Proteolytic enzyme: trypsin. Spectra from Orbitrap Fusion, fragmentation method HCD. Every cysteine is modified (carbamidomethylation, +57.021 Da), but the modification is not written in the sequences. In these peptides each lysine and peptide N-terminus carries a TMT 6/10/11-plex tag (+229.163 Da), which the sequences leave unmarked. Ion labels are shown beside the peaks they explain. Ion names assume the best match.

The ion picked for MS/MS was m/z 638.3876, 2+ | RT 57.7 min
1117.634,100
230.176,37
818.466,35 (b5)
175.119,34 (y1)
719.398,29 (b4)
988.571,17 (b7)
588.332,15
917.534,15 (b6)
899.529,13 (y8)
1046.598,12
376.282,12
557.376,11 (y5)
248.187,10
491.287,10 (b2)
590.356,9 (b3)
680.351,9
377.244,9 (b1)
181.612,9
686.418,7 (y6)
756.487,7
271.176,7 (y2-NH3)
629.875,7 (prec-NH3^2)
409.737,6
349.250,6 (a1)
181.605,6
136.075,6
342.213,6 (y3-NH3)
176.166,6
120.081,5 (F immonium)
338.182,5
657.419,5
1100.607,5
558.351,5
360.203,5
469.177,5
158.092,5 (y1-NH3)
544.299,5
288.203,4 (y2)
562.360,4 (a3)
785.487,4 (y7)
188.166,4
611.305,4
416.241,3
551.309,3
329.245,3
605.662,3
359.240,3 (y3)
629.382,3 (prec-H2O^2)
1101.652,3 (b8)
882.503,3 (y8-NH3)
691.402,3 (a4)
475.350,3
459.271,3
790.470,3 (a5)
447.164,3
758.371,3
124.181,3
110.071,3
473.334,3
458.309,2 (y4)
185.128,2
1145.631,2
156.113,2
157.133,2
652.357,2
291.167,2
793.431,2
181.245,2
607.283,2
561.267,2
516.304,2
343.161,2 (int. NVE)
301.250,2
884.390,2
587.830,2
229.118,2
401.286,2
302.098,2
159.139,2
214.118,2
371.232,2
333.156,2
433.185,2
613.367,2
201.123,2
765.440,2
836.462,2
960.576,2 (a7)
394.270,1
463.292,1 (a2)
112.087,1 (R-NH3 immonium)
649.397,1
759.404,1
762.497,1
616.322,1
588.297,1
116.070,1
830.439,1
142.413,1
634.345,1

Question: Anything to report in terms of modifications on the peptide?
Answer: No, none.

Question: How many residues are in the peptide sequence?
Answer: Peptide length = 9 residues.

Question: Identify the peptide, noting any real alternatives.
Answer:
1. FNVEVVAIR | 0.99

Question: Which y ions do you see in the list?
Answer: y1, y2, y3, y4, y5, y6, y7 and y8.

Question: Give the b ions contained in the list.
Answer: b1, b2, b3, b4, b5, b6, b7 and b8.

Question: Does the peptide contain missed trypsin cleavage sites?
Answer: Count: 0.